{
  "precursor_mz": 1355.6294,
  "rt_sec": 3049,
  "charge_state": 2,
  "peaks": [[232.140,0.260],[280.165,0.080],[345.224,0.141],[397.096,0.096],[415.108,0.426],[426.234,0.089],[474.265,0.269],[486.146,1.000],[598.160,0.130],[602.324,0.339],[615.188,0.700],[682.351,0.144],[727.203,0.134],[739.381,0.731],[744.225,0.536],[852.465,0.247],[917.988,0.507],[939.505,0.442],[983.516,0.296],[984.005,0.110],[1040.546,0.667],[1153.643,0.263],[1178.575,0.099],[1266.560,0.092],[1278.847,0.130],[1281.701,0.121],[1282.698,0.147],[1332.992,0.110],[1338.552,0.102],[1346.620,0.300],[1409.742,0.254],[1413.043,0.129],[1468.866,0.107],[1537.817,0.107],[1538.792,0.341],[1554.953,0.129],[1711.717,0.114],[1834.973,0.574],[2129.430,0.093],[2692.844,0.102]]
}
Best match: (ac)-EDSNAGEMPSLQQQITSLHQELGR
Posterior probability: 90%
Other contenders: none in contention
Modified residues: acetylation on the N-terminus; Elemental formula: C111H180N34O43S; Calculated monoisotopic mass: 2709.2664 Da; Intensity explained: 55%; Observed mass: 2709.244 Da
Annotation:
- y6, 739.381
- y9, 1040.546
- y16, 1834.973
- y16^2+, 917.988
- y8, 939.505
- y5, 602.324
- precursor-H2O^2+, 1346.620
- y17^2+, 983.516
- y4, 474.265
- y10, 1153.643
- y2, 232.140
- y12, 1409.742
- y7, 852.465
- y11 isotope, 1282.698
- int(PSLQQQ), 682.351
- y3, 345.224
- y11, 1281.701
- y13, 1537.817
- int(PSLQ), 426.234

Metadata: Sample species: Homo sapiens. Fragmentation mode: HCD.